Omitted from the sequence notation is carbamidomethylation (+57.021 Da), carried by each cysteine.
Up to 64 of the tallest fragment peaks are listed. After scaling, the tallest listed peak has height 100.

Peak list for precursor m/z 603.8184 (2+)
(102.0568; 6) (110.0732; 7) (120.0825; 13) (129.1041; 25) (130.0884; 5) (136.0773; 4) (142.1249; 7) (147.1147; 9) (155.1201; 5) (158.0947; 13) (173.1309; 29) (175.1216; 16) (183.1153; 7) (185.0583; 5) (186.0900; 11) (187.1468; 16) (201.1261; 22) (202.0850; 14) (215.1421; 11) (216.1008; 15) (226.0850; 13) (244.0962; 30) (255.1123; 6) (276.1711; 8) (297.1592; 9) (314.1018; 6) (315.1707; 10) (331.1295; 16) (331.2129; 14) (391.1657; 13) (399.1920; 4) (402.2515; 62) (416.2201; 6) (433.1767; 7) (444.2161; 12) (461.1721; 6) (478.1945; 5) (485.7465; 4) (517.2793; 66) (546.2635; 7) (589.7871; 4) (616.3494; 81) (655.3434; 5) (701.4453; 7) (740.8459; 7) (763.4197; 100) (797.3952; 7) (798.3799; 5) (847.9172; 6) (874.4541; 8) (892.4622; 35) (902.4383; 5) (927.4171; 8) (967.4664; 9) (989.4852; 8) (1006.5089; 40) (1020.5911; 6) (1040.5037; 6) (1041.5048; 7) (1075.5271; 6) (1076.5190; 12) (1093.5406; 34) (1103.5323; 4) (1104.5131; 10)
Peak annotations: 175.1216 (y1 +R) | 331.2129 (y3 +GV) | 402.2515 (y4 +A) | 517.2793 (y5 +D) | 616.3494 (y6 +V) | 763.4197 (y7 +F) | 892.4622 (y8 +E) | 1006.5089 (y9 +N) | 1093.5406 (y10 +S) | 201.1261 (b2 +LS) | 315.1707 (b3 +N) | 444.2161 (b4 +E) | 158.0947 (y1-NH3) | 874.4541 (y8-H2O) | 989.4852 (y9-NH3) | 1075.5271 (y10-H2O) | 1076.5190 (y10-NH3) | 183.1153 (b2-H2O) | 297.1592 (b3-H2O) | 173.1309 (a2) | 416.2201 (a4) | 202.0850 (internal SN) | 216.1008 (internal NE-CO) | 226.0850 (internal NE-H2O) | 244.0962 (internal NE) | 331.1295 (internal SNE) | 391.1657 (internal NEF) | 102.0568 (imm E) | 120.0825 (imm F)
Ranking: {"LSNEFVDAGVR": "99%"}
Theoretical neutral mass: 1205.6041 Da
Error: +15.1 ppm
Cleavages seen: 9 of 10
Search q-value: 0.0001

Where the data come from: Conditions of this sample: material: bacterial cells; medium: meat simulation medium; time: exponential growth phase. Digestion of the proteins employed trypsin. Precursors were fragmented using HCD; instrument: Q Exactive HF-X.